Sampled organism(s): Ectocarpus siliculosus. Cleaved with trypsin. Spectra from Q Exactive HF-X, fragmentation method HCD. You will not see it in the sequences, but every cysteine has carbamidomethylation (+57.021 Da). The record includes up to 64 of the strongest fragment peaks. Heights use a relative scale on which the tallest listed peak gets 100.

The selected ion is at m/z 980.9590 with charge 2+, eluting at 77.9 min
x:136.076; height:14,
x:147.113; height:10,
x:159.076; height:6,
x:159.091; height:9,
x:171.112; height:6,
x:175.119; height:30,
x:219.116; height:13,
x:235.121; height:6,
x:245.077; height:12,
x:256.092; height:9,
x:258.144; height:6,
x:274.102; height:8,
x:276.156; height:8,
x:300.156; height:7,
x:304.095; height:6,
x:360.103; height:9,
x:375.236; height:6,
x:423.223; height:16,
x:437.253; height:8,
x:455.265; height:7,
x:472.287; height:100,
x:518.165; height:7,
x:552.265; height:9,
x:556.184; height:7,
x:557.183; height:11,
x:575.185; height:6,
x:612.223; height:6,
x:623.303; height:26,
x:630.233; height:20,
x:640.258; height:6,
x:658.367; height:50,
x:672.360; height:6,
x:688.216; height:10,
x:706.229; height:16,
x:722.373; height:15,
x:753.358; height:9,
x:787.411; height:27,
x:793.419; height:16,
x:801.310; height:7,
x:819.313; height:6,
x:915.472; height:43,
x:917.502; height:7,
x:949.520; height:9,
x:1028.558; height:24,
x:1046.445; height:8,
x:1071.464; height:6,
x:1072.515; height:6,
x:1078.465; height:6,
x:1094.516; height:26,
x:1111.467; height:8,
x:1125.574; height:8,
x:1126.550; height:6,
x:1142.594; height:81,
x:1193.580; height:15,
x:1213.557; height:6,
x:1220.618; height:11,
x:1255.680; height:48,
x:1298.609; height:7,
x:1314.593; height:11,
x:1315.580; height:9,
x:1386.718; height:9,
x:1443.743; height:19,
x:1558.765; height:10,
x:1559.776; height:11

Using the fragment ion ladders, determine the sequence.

The 2+ precursor ion, m/z 980.9590, has neutral mass 1959.903 Da.

With water plus a proton (19.018) as the starting point, the y ladder from the C-terminus reads:
y1 175.119: +156.101 = R
y3 375.236: +200.117 = perhaps L/I + S, or T + V (order unknown)
y4 472.287: +97.051 = P
y5 658.367: +186.080 = W
y6 787.411: +129.044 = E
y7 915.472: +128.061 = Q
y8 1028.558: +113.086 = L/I
y9 1142.594: +114.036 = N
y10 1255.680: +113.086 = L/I
y11 1386.718: +131.038 = M
y12 1443.743: +57.025 = G
y13 1558.765: +115.022 = D
Interval from the last y ion to the full peptide (MH+): 402.15 = a gap that this step does not resolve

Series: b; read from: N-terminus; start: a proton (1.007):
b2 159.076: +158.069 = perhaps A + S, or G + T (order unknown)
b3 274.102: +115.026 = D
b5 518.165: +244.063 = perhaps D + E (order unknown)
b6 575.185: +57.020 = G
b7 706.229: +131.044 = M
b8 819.313: +113.084 = L/I
b10 1046.445: +227.132 = perhaps A + R, or L/I + N, or Q + V (order unknown)

Given the precursor mass, the b ion at 274.102 and the y ion at 1558.765 break bonds that are 129.05 apart: E

Together the steps give <158.069>DEDGMLNLQEWP<200.117>R, with each open stretch written as its mass. Leu and Ile weigh the same, so both are written L.

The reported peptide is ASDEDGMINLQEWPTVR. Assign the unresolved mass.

Gap 158.069 -> AS (158.069)
Gap 200.117 -> TV (200.116)
Whole peptide: calculated 1959.900 Da, measured 1959.903.

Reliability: 99%
Peak labels:
y1 +R 175.119
y3 +TV 375.236
y4 +P 472.287
y5 +W 658.367
y6 +E 787.411
y7 +Q 915.472
y8 +L 1028.558
y9 +N 1142.594
y10 +I 1255.680
y11 +M 1386.718
y12 +G 1443.743
y12++ 722.373
y13 +D 1558.765
b2 +AS 159.076
b3 +D 274.102
b5 +ED 518.165
b6 +G 575.185
b7 +M 706.229
b8 +I 819.313
b10 +NL 1046.445
y4-NH3 455.265
y9-NH3 1125.574
b3-H2O 256.092
b6-H2O 557.183
b7-H2O 688.216
b8-H2O 801.310
internal-DE 245.077
internal-DGM 304.095
internal-DED 360.103
imm. W 159.091
y13 M+1 1559.776